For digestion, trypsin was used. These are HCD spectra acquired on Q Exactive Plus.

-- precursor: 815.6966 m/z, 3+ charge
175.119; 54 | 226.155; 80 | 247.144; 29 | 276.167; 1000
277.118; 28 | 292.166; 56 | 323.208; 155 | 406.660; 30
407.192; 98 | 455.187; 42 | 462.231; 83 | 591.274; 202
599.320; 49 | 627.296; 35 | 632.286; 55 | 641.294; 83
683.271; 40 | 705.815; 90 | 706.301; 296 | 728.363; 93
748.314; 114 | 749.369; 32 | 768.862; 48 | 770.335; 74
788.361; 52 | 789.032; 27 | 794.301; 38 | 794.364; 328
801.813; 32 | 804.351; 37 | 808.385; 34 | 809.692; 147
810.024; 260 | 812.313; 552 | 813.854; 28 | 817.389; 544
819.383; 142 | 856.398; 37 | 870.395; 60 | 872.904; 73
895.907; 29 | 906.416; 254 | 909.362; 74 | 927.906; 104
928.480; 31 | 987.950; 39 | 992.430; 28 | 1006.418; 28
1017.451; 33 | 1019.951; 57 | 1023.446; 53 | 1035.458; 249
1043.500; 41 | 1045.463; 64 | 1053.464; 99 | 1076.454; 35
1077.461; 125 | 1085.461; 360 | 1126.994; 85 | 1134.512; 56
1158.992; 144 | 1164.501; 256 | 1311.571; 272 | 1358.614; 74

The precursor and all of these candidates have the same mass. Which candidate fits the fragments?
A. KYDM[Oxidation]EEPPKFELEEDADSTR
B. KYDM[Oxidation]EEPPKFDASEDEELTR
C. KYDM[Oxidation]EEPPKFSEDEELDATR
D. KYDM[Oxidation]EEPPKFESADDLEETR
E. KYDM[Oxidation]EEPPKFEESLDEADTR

Choose E, KYDM[Oxidation]EEPPKFEESLDEADTR.

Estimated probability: 0.99
Fragment matches:
y(1) +R: 175.119
y(2) +T: 276.167
y(4) +AD: 462.231
y(5) +E: 591.274
y(6) +D: 706.301
y(7) +L: 819.383
y(8) +S: 906.416
y(9) +E: 1035.458
y(10) +E: 1164.501
y(11) +F: 1311.571
y(13)^2 +PK: 768.862
y(14)^2 +P: 817.389
y(17)^2 +M[Oxidation]EE: 1019.951
y(18)^2 +D: 1077.461
y(19)^2 +Y: 1158.992
b(2) +KY: 292.166
b(3) +D: 407.192
b(5) +M[Oxidation]E: 683.271
b(6) +E: 812.313
b(6)^2: 406.660
b(7) +P: 909.362
b(7)^2: 455.187
b(8) +P: 1006.418
b(9) +K: 1134.512
b(10)^2 +F: 641.294
b(11)^2 +E: 705.815
b(12)^2 +E: 770.335
b(13)^2 +S: 813.854
b(14)^2 +L: 870.395
b(15)^2 +D: 927.906
b(16)^2 +E: 992.430
b(18)^2 +AD: 1085.461
y(9)-18: 1017.451
y(14)-18^2: 808.385
y(15)-18^2: 872.904
y(17)-64^2: 987.950
y(18)-64^2: 1045.463
y(19)-64^2: 1126.994
b(6)-64: 748.314
b(6)-18: 794.301
b(10)-18^2: 632.286
b(18)-18^2: 1076.454
precursor-64^3: 794.364
precursor-18^3: 809.692
precursor-17^3: 810.024
int(PK): 226.155
int(FE): 277.118
int(PPK): 323.208
int(PPKFE): 599.320
int(PPKFEE): 728.363